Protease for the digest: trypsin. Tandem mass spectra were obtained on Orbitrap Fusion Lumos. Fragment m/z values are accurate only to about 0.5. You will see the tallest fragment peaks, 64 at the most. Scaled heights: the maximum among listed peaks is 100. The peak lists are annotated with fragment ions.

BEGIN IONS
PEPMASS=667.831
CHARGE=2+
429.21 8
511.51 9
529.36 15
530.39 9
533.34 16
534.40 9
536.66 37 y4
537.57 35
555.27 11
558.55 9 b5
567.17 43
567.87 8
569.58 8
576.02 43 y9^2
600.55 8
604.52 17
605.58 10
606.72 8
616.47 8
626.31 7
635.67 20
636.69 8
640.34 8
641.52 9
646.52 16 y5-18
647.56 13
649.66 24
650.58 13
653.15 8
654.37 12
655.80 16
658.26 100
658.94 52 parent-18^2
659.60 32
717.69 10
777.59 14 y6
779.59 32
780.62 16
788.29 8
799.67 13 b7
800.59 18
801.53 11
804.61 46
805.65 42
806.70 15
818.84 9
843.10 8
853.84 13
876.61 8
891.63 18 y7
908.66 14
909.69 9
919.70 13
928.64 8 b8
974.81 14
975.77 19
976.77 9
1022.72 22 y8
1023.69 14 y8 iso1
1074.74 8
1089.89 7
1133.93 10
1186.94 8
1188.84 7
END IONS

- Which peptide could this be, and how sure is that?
  AIQMNIQETMR
P(correct): 99%